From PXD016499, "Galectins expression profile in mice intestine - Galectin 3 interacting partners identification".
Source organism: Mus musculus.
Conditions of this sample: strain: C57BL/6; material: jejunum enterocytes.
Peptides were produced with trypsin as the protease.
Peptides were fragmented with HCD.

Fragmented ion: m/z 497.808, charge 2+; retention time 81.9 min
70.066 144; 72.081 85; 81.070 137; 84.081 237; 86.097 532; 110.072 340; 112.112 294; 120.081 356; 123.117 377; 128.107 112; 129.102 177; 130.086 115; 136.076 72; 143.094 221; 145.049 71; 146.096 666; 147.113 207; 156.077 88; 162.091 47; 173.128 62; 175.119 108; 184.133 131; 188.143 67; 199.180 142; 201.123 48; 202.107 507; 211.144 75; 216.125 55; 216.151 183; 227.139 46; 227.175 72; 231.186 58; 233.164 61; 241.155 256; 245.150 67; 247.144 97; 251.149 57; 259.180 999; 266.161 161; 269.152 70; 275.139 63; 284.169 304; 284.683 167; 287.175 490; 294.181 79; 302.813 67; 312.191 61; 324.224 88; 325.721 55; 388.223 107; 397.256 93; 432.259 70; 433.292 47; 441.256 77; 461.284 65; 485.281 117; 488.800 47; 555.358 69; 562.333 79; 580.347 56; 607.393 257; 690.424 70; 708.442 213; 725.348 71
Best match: [Delta:H(2)C(2)]-IFTPLLHK (75%); or another sequence or form (25%)
Precursor neutral mass: 993.601 Da
Fragment annotation:
mz,ion
70.066,immonium P
84.081,immonium K-NH3
86.097,immonium L/I
110.072,immonium H
112.112,a1
120.081,immonium F
129.102,y1-H2O
130.086,y1-NH3
147.113,y1
199.180,int(LL-CO)
211.144,int(PL)
227.175,int(LL)
251.149,int(LH)
259.180,a2
266.161,y2-H2O
284.169,y2
287.175,b2
294.181,int(TPL-H2O)
312.191,int(TPL)
388.223,b3
397.256,y3
461.284,int(PLLH)
488.800,precursor-H2O 2+
580.347,b5-H2O
607.393,y5
690.424,y6-H2O
708.442,y6